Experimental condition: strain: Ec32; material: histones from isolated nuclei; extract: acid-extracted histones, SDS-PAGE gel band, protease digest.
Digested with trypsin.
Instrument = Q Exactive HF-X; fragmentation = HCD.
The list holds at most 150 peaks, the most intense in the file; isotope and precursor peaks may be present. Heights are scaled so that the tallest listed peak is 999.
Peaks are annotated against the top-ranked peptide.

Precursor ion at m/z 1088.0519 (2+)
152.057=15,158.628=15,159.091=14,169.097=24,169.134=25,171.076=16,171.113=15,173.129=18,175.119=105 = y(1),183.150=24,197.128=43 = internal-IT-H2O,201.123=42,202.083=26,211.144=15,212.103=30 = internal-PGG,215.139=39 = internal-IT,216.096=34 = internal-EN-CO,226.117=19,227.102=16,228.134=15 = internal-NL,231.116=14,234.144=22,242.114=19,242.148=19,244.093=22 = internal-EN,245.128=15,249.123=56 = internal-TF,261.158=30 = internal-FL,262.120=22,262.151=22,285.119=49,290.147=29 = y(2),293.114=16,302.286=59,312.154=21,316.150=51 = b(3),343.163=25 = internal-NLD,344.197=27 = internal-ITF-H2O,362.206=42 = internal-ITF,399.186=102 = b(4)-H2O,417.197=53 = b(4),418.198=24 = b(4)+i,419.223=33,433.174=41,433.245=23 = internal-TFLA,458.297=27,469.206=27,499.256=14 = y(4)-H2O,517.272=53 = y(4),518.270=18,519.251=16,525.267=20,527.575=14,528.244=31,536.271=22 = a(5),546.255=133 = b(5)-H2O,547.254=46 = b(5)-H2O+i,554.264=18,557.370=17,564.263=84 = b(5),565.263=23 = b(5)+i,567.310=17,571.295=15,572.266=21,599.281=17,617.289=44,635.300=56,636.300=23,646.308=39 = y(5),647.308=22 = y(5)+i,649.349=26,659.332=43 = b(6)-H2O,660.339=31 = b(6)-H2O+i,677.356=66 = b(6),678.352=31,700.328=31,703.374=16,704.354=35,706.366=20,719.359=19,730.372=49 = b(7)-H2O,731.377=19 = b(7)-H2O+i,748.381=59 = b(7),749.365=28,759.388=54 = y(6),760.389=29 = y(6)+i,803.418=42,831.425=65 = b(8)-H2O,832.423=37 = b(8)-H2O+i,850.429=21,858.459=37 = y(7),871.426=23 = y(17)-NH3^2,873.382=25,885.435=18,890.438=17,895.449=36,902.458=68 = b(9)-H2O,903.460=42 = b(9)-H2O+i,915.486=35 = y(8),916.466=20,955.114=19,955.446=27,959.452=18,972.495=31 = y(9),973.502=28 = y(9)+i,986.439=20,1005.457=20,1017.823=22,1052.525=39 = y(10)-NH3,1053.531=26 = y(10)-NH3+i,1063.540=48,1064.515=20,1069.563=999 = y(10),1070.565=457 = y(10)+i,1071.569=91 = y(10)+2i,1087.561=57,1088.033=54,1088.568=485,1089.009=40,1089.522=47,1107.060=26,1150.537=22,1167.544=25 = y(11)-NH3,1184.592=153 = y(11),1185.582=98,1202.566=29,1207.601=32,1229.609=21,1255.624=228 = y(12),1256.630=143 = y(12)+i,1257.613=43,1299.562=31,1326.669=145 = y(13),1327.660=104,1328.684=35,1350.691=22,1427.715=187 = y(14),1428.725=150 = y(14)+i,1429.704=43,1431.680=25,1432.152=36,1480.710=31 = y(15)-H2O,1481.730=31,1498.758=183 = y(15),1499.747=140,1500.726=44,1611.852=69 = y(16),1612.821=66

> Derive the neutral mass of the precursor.
2174.089 Da; that is (m/z − 1.00728) times 2.

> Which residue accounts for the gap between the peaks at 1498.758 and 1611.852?
Peak-to-peak difference 113.094; matches leucine or isoleucine (L/I), residue mass 113.084.

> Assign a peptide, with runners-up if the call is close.
1. SDITFLATAADPGGVLENLDR 0.99

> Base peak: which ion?
It is y(10) at m/z 1069.563: the last 10 residues (PGGVLENLDR), charge 1+.

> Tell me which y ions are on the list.
y1, y2, y4, y5, y6, y7, y8, y9, y10, y11, y12, y13, y14, y15 and y16.

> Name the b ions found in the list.
b3, b4, b5, b6 and b7.